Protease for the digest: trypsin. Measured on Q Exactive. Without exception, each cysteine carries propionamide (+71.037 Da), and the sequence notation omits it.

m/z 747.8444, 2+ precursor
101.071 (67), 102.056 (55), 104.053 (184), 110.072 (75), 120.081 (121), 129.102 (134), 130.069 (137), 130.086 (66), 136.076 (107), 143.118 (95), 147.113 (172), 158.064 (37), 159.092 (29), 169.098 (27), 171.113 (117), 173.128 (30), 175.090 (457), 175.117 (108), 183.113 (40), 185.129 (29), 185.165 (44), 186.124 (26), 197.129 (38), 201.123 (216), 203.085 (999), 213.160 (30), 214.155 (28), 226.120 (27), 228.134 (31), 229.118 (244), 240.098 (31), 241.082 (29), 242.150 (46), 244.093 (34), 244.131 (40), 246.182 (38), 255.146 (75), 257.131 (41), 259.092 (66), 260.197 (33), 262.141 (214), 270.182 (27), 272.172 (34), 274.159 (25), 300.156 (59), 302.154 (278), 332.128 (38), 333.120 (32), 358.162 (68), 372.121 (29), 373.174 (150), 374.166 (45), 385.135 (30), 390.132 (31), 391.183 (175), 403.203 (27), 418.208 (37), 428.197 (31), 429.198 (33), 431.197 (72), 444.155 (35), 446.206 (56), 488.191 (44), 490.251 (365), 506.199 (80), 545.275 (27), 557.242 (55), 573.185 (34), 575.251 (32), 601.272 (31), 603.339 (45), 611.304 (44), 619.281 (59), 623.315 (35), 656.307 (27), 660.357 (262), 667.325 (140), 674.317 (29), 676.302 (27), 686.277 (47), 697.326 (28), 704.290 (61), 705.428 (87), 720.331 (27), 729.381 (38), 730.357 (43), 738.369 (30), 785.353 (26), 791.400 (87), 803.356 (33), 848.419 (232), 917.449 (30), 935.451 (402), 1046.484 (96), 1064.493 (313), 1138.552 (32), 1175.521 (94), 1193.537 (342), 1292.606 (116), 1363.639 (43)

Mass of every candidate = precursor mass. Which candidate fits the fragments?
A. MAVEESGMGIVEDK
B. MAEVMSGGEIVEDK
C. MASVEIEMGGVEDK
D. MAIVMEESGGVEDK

A
Matched b and y ions by option: 17 for A, 11 for B, 7 for C and 7 for D.

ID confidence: 99%
What each peak is: 102.056 -> Imm-E, 104.053 -> Imm-M, 129.102 -> y1-H2O, 130.086 -> y1-NH3, 143.118 -> int. AV-CO, 147.113 -> y1, 171.113 -> int. AV, 175.090 -> a2, 185.165 -> int. IV-CO, 201.123 -> int. VE-CO, 203.085 -> b2, 213.160 -> int. IV, 229.118 -> int. VE, 241.082 -> int. EE-H2O, 244.131 -> y2-H2O, 259.092 -> int. EE, 262.141 -> y2, 270.182 -> int. GIV, 274.159 -> a3, 300.156 -> int. AVE, 302.154 -> b3, 333.120 -> int. SGMG, 358.162 -> int. VEE, 373.174 -> y3-H2O, 391.183 -> y3, 403.203 -> a4, 429.198 -> int. AVEE, 431.197 -> b4, 490.251 -> y4, 603.339 -> y5, 660.357 -> y6, 676.302 -> a7, 686.277 -> b7-H2O, 704.290 -> b7, 791.400 -> y7, 848.419 -> y8, 917.449 -> y9-H2O, 935.451 -> y9, 1046.484 -> y10-H2O, 1064.493 -> y10, 1175.521 -> y11-H2O, 1193.537 -> y11, 1292.606 -> y12, 1363.639 -> y13